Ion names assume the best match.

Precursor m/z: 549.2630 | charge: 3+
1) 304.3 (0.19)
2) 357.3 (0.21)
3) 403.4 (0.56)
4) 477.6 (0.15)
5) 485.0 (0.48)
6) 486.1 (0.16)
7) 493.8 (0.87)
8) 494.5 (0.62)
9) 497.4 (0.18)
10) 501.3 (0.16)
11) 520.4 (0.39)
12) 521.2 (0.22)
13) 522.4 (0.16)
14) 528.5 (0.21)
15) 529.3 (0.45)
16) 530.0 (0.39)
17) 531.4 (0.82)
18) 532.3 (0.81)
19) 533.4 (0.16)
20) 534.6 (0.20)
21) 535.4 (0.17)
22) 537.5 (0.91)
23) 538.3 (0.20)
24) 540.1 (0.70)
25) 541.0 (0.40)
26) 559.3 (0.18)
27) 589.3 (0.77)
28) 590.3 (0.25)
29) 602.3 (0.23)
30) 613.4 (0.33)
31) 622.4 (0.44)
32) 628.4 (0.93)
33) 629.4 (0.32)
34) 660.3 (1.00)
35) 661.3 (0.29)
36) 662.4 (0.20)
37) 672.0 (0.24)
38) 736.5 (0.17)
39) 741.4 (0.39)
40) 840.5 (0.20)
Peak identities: 304.3 y2, 403.4 y3, 589.3 y4, 493.8 y8++, 559.3 b4, 660.3 b5, 529.3 b9++, 622.4 b10++, 672.0 b11++, 736.5 b12++, 590.3 y4 13C, 661.3 b5 13C
Rank 1: C[Carbamidomethyl]RLETPDGQWVER, 99%
Theoretical neutral mass: 1644.7678 Da
Precursor error: -0.4 ppm
Matched intensity: 35%
Bond coverage: 6 of 12
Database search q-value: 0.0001
Source protein: 1,4-alpha-glucan branching enzyme (CHLRE_06g270100v5, A0A2K3DNA7)
Protein's organism: Chlamydomonas reinhardtii
Order not shown by the fragments: C1-E4, P6-Q9

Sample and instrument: Source organism: Chlamydomonas reinhardtii. Digestion was done with trypsin. The fragments were produced by CID. Fragment masses are of low resolution, good to about 0.5 m/z.